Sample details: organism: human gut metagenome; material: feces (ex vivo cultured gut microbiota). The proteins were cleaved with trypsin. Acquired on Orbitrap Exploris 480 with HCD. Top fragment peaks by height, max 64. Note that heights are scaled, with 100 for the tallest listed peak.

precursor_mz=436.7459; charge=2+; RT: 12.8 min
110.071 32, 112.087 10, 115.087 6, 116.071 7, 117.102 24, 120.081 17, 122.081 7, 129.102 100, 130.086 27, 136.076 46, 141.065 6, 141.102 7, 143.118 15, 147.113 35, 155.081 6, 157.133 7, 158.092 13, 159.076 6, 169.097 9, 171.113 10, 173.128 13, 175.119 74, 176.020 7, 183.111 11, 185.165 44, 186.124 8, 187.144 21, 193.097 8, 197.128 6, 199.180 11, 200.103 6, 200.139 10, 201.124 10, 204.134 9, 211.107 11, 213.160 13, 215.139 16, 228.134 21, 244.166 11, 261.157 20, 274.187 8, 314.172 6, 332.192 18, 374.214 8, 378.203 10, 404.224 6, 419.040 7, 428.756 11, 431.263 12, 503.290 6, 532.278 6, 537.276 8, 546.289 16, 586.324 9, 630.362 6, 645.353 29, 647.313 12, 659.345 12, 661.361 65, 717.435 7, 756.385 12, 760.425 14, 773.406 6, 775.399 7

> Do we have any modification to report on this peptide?
No.

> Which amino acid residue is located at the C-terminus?
K (lysine).

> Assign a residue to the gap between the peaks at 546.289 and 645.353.
The residue matching the gap of 99.064 is valine (V), residue mass 99.068.

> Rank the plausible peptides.
VQVDVAGGK
ID confidence: almost certain

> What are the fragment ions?
129.102: y1-H2O
130.086: y1-NH3
147.113: y1
186.124: y2-H2O
200.139: a2
204.134: y2
211.107: b2-NH3
228.134: b2
261.157: y3
314.172: y7-H2O++
332.192: y4
378.203: y8-H2O++
431.263: y5
546.289: y6
645.353: y7
756.385: y8-NH3
773.406: y8

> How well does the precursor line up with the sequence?
Referenced to the computed m/z of 436.7454, the error is +1.0 ppm.

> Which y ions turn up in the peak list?
y1, y2, y3, y4, y5, y6, y7 and y8.

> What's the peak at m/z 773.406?
Peak m/z 773.406 -> y8: the last 8 residues (QVDVAGGK), charge 1+.